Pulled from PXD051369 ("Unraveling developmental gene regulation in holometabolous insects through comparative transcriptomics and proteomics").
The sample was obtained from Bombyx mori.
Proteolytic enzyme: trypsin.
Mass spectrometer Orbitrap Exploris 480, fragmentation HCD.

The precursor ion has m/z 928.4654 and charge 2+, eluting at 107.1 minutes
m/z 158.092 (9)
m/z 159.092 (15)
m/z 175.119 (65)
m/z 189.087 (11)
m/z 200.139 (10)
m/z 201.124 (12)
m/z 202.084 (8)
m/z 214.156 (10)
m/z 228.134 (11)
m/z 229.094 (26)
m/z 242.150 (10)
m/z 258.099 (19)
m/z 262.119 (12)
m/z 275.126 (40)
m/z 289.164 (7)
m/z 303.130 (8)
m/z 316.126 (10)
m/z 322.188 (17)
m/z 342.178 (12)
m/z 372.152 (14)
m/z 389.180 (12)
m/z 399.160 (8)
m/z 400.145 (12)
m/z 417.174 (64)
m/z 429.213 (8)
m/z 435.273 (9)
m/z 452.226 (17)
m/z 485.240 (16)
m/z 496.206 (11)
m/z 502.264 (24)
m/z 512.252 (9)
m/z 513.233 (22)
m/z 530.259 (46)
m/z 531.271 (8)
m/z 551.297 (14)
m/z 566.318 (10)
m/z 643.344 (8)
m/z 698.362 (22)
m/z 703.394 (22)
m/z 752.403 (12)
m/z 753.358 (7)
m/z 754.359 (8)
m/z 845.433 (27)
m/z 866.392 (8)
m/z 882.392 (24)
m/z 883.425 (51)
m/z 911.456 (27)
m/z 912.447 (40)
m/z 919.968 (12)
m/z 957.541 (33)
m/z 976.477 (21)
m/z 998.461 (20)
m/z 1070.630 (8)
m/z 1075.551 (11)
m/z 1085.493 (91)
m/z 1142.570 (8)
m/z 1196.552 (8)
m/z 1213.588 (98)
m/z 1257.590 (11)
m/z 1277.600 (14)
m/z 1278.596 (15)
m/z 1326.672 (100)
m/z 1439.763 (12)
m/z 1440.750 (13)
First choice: TSNNIIKSDMWMIFR
Match confidence: almost certain
Alternatives: none close
Mods: none | Precursor error: +2.3 ppm | Backbone bonds with an ion: 11 of 14 | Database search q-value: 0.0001 | Neutral mass: 1854.916 Da
Identified fragments: y1-NH3 = 158.092, Imm-W = 159.092, y1 = 175.119, b2 = 189.087, NI-CO internal = 200.139, SN internal = 202.084, NI internal = 228.134, NN internal = 229.094, b3 = 303.130, SNN internal = 316.126, y2 = 322.188, NNI internal = 342.178, a4 = 389.180, b4-H2O = 399.160, b4-NH3 = 400.145, b4 = 417.174, SNNI internal = 429.213, y3 = 435.273, a5 = 502.264, b5-H2O = 512.252, b5-NH3 = 513.233, b5 = 530.259, y4 = 566.318, b6 = 643.344, y7 = 998.461, y8 = 1085.493, y9-NH3 = 1196.552, y9 = 1213.588, y10 = 1326.672, y11 = 1439.763